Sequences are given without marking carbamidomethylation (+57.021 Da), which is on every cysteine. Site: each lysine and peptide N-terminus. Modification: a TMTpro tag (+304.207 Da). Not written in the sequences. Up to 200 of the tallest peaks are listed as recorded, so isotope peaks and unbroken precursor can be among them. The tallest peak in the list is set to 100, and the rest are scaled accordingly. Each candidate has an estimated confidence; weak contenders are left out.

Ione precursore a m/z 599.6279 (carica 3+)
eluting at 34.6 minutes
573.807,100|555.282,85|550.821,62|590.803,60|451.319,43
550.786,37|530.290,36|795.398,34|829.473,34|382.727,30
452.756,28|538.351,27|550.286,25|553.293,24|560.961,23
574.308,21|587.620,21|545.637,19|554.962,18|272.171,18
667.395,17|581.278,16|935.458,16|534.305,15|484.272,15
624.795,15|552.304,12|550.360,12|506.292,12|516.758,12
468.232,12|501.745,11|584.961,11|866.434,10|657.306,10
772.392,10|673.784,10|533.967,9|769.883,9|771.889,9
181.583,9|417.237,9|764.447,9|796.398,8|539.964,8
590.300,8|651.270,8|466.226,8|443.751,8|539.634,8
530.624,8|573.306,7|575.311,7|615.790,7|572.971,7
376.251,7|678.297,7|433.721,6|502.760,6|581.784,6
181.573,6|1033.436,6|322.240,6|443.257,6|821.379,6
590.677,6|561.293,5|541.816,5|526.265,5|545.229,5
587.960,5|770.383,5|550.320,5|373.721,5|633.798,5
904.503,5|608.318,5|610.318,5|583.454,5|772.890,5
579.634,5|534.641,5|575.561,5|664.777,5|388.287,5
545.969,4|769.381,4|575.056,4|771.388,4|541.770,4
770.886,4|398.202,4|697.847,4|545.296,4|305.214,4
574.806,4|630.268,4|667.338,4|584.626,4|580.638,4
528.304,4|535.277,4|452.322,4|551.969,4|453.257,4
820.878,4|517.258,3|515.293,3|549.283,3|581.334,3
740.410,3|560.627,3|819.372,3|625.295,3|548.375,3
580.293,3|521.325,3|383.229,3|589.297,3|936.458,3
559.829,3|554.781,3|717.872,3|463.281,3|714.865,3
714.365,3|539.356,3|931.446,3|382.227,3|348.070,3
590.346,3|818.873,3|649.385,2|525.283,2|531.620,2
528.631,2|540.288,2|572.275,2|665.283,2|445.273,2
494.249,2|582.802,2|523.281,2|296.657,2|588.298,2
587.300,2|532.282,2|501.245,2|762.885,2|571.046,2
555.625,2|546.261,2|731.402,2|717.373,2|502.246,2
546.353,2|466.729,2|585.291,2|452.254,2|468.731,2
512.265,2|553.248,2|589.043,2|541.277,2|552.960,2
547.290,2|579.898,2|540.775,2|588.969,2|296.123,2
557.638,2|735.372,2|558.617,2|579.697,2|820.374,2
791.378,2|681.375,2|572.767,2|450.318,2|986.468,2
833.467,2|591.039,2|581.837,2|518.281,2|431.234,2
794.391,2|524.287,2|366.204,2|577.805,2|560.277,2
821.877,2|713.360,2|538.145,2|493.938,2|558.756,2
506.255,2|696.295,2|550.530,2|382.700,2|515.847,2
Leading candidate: ASM[+15.9949]GQAS[+79.9663]PESK, 99%
Modified residues: oxidation on M3 and phosphorylation on S7; Precursor mass error: -3.0 ppm; Cleavages seen: 10 of 10; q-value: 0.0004; Protein match: Plexin domain-containing protein 2 (Plxdc2, Q9DC11); Position in protein: 80-90; Measured neutral mass: 1795.862 Da; Order not fixed by the main ion series: none
Fragment matches:
305.214	intact tag
373.721	y(4)-H2O²⁺
376.251	b(1)
382.727	y(4)²⁺
383.229	y(4)²⁺ 13C
417.237	y(5)-H3PO4²⁺
445.273	b(2)-H2O
451.319	y(1)
452.322	y(1) 13C
452.756	y(6)-H3PO4²⁺
453.257	y(6)-H3PO4²⁺ 13C
463.281	b(2)
466.226	y(5)²⁺
466.729	y(5)²⁺ 13C
501.745	y(6)²⁺
502.246	y(6)²⁺ 13C
521.325	y(2)-NH3
538.351	y(2)
539.356	y(2) 13C
545.296	y(8)-H3PO4²⁺
610.318	b(3)
649.385	y(3)-H2O
667.338	b(4)
667.395	y(3)
731.402	b(5)-CH4SO
764.447	y(4)
795.398	b(5)
796.398	b(5) 13C
833.467	y(5)-H3PO4
866.434	b(6)
904.503	y(6)-H3PO4
931.446	y(5)
935.458	b(7)-H3PO4
936.458	b(7)-H3PO4 13C
1033.436	b(7)

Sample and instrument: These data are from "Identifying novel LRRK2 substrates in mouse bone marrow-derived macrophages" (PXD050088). The analysed material came from Mus musculus. Enzyme: trypsin. Setup: Orbitrap Eclipse, CID.